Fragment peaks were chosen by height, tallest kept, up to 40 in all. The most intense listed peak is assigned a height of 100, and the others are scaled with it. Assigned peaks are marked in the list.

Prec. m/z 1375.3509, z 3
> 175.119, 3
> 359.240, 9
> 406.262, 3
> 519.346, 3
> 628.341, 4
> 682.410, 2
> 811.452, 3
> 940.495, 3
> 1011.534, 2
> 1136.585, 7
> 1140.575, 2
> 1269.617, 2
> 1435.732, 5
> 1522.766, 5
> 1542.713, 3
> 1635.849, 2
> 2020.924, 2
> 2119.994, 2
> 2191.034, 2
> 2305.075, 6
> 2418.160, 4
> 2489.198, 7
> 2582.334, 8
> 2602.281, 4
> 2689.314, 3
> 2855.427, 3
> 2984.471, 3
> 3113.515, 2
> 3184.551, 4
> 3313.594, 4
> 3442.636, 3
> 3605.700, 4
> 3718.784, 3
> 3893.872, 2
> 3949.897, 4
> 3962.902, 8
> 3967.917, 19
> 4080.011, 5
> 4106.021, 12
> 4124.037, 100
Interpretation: none found
Measured neutral mass: 4123.031 Da

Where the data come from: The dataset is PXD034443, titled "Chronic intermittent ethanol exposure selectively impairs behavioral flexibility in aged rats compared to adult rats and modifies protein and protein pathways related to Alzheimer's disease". The origin of the sample is Rattus norvegicus. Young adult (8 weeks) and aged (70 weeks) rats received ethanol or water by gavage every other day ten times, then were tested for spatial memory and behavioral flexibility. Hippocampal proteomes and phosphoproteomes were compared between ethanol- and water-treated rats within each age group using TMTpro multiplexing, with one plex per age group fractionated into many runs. Sample conditions: material: hippocampus; time: young adult (8 weeks old at start); tmt mix: ethanol gavage and water gavage rats; fraction: 20. Enzymatic digestion was performed using trypsin. Instrument = Q Exactive HF.